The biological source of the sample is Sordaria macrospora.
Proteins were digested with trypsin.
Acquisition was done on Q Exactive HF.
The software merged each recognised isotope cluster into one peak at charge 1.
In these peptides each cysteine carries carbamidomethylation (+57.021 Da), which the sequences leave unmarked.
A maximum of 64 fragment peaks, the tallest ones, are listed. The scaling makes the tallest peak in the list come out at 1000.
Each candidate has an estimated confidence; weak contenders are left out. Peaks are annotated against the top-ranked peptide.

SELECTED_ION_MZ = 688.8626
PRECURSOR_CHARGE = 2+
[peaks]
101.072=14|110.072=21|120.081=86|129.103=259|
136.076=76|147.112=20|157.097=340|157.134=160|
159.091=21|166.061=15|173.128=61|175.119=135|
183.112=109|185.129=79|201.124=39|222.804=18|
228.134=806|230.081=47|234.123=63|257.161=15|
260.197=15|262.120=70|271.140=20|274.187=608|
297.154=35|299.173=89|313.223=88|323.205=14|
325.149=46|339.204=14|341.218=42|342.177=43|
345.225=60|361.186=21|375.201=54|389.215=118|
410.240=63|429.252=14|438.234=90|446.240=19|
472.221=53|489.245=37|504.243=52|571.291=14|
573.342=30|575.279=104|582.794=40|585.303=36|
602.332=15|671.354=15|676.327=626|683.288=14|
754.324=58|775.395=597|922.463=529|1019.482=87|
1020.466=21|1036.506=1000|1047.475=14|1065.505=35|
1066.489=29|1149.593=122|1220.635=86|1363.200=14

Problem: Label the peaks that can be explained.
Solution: 120.08 -> immonium F; 129.10 -> a2; 157.10 -> b2; 157.13 -> AI-CO internal; 173.13 -> VT-CO internal; 175.12 -> y1; 183.11 -> VT-H2O internal; 185.13 -> AI internal; 201.12 -> VT internal; 228.13 -> b3; 234.12 -> NF-CO internal; 257.16 -> y2-NH3; 262.12 -> NF internal; 274.19 -> y2; 299.17 -> AIN internal; 313.22 -> a4; 323.21 -> b4-H2O; 341.22 -> b4; 361.19 -> NFV internal; 375.20 -> INF internal; 389.22 -> y3; 438.23 -> b5-NH3; 446.24 -> AINF internal; 504.24 -> y4; 575.28 -> y5; 585.30 -> b6-NH3; 602.33 -> b6; 676.33 -> y6; 775.40 -> y7; 922.46 -> y8; 1019.48 -> y9-NH3; 1036.51 -> y9; 1149.59 -> y10; 1220.64 -> y11

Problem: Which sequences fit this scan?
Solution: GVAINFVTADDVR (prob. 0.99)

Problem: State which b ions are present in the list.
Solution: b2, b3, b4 and b6.

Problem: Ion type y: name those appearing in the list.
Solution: y1, y2, y3, y4, y5, y6, y7, y8, y9, y10 and y11.

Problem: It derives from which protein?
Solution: ATP-dependent RNA helicase eIF4A (SMACR_00367, A0A8S8ZRD4), residues 361 to 373.